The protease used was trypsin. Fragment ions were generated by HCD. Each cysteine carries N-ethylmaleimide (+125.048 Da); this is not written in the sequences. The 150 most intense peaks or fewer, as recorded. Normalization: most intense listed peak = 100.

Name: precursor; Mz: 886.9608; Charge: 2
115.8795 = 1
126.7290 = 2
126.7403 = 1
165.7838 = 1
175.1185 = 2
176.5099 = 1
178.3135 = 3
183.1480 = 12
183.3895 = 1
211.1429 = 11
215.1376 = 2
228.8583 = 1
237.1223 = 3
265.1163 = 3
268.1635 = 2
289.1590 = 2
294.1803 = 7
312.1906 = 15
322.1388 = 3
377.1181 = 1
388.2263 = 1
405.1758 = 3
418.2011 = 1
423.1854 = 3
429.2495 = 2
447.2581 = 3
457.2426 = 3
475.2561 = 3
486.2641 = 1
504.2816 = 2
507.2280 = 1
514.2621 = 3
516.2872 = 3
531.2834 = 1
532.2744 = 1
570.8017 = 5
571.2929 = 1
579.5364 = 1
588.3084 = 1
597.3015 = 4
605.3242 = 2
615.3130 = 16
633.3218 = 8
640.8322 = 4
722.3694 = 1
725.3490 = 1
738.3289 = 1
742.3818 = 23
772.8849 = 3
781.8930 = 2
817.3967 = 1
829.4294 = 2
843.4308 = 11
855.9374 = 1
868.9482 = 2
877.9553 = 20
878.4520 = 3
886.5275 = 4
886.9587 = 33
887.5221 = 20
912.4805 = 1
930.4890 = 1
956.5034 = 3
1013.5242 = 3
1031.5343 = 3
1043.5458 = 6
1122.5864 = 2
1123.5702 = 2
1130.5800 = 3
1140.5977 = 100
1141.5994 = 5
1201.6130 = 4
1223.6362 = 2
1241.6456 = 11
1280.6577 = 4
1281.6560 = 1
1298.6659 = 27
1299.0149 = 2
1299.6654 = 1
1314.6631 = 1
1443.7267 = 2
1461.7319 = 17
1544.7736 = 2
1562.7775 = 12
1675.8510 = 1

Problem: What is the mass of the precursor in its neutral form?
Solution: 1771.907 Da, which is the difference m/z − 1.00728 multiplied by 2.

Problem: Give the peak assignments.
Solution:
y1 +R: 175.1185
y2 +N: 289.1590
y3 +V: 388.2263
y4 +Q: 516.2872
y6 +PE: 742.3818
y7 +T: 843.4308
y9 +SL: 1043.5458
y10 +P: 1140.5977
y10^2: 570.8017
y11 +T: 1241.6456
y12 +G: 1298.6659
y13 +Y: 1461.7319
y14 +T: 1562.7775
y14^2: 781.8930
y15 +L: 1675.8510
b2 +PL: 211.1429
b3 +T: 312.1906
b4 +Y: 475.2561
b5 +G: 532.2744
b6 +T: 633.3218
b9 +PSL: 930.4890
b10 +T: 1031.5343
y6-17: 725.3490
y10-18: 1122.5864
y10-17: 1123.5702
y11-18: 1223.6362
y12-18: 1280.6577
y12-18^2: 640.8322
y13-18: 1443.7267
y13-18^2: 722.3694
y14-18: 1544.7736
y14-18^2: 772.8849
y15-18^2: 829.4294
b3-18: 294.1803
b4-18: 457.2426
b5-18: 514.2621
b6-18: 615.3130
b9-18: 912.4805
b10-18: 1013.5242
a2: 183.1480
a4: 447.2581
a5: 504.2816
a6: 605.3242
parent-18^2: 877.9553
parent^2: 886.9587
LT internal: 215.1376
TY-28 internal: 237.1223
TY internal: 265.1163
TYG internal: 322.1388
TYGT internal: 423.1854
parent-18^2 isotope: 878.4520
y10 isotope: 1141.5994
y12-18 isotope: 1281.6560
y12 isotope: 1299.6654

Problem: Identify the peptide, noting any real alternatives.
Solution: PLTYGTPSLTPEQVNR 0.99